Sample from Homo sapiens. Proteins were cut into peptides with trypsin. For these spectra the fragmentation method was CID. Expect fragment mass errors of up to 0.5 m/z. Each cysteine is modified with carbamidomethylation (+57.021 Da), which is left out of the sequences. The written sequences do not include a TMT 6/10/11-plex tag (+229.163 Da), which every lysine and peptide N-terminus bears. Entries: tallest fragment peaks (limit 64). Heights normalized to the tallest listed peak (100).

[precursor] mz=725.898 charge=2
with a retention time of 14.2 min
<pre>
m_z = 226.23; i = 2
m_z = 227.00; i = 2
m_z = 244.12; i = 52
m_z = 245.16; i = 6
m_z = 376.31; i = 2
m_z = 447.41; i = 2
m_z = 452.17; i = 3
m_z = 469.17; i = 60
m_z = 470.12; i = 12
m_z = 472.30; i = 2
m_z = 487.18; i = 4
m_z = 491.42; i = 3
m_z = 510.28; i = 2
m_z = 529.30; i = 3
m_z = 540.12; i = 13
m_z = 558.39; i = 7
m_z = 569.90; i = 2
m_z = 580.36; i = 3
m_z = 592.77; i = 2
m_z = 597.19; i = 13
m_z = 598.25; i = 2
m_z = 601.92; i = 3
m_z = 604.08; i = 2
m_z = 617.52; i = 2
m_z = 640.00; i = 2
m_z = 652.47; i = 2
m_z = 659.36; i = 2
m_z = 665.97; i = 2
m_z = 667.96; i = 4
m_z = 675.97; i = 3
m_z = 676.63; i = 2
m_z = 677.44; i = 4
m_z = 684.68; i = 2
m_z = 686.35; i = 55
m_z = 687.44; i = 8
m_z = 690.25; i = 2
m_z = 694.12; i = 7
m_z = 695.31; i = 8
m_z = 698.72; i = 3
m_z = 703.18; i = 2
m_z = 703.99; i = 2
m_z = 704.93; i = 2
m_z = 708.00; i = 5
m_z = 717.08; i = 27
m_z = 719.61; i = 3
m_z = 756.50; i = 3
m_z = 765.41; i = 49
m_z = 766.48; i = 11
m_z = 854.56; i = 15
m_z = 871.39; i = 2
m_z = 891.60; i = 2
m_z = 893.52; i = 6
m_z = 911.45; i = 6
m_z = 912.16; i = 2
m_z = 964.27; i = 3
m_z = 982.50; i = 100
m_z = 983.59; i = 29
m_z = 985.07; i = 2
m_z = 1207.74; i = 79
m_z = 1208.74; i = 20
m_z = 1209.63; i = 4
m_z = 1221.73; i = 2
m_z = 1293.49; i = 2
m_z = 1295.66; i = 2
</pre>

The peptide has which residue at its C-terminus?
Residue: glutamine (Q).

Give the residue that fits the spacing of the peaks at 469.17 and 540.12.
The gap is 70.95, which matches alanine (A), residue mass 71.04.

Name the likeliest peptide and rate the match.
GSIAQPAGAPQPQ [0.99]

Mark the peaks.
227.00	y2-NH3
244.12	y2
452.17	y4-NH3
469.17	y4
470.12	y4 M+1
487.18	b3
540.12	y5
558.39	b4
580.36	y6-NH3
597.19	y6
598.25	y6 M+1
686.35	b5
687.44	b5 M+1
717.08	p-H2O²⁺
765.41	y8
766.48	y8 M+1
854.56	b7
911.45	b8
982.50	b9
983.59	b9 M+1
1207.74	b11
1208.74	b11 M+1

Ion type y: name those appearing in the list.
y2, y4, y5, y6 and y8.

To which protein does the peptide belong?
Neurogenic locus notch homolog protein 2 (NOTCH2, Q04721), residues 2313 to 2325.

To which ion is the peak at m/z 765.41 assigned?
The signal at m/z 765.41 is annotated y8: the last 8 residues (PAGAPQPQ), charge 1+.